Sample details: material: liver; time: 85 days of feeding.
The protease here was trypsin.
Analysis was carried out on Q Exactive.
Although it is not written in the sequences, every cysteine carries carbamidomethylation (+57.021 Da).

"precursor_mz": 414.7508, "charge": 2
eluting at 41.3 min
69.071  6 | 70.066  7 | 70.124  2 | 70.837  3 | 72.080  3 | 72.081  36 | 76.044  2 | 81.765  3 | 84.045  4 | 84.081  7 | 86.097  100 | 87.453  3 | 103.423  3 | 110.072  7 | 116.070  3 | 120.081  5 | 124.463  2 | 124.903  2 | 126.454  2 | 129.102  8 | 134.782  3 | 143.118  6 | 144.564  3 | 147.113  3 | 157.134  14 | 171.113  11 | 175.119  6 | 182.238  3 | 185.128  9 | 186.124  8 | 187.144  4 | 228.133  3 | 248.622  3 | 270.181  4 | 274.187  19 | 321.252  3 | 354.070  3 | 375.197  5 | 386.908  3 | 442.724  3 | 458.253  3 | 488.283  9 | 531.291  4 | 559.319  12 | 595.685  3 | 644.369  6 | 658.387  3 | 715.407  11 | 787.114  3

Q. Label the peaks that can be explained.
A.
175.119  y1 +R
375.197  y3 +AE
488.283  y4 +I
559.319  y5 +A
658.387  y6 +V
715.407  y7 +G
171.113  b2 +IG
270.181  b3 +V
143.118  a2
157.134  internal AI-CO
185.128  internal AI
228.133  internal GVA
72.081  immonium V
84.045  immonium E-H2O
86.097  immonium L/I

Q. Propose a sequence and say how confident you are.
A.
#1 IGVAIAER - 99%

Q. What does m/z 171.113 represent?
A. The peak at m/z 171.113 is assigned to b2, which represents the first 2 residues (IG), charge 1+.

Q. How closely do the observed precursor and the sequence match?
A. m/z calculated: 414.7505. Resulting error: +0.7 ppm.

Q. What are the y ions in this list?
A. y1, y3, y4, y5, y6 and y7.

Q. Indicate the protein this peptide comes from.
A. Glyoxylate reductase/hydroxypyruvate reductase (grhprb, A0A8C4IWT2), residues 195 to 202.